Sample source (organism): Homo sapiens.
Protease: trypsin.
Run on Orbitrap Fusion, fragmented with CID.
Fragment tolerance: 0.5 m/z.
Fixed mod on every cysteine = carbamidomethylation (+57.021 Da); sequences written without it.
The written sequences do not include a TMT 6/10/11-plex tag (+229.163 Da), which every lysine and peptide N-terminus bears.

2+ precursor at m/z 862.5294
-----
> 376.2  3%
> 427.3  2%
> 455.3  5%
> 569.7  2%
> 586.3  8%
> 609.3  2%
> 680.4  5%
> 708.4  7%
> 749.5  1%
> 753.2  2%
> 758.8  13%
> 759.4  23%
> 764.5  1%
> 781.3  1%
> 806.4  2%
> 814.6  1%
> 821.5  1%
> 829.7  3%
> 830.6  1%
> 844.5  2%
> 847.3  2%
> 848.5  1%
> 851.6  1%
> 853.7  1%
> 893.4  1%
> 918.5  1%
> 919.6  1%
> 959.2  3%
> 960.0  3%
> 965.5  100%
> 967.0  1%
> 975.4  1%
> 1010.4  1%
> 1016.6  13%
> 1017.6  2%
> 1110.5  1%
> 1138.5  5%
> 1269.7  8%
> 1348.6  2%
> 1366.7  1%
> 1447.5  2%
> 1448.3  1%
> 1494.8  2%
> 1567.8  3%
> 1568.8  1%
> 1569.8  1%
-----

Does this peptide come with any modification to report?
No, none to report.

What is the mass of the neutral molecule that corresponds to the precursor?
1723.044 Da, calculated as (m/z − 1.00728) × 2.

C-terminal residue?
Lysine, written K.

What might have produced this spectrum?
- PQPGVPLGYPIK: 99%

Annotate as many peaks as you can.
- 376.2: y1
- 586.3: y3
- 806.4: y5
- 1016.6: y7
- 1269.7: y10
- 455.3: b2
- 708.4: b5
- 918.5: b7
- 1138.5: b9
- 1348.6: b11
- 680.4: a5
- 1017.6: y7 iso1

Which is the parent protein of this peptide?
Elastin (ELN, P15502), residues 198 to 209.

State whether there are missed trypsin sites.
No, none.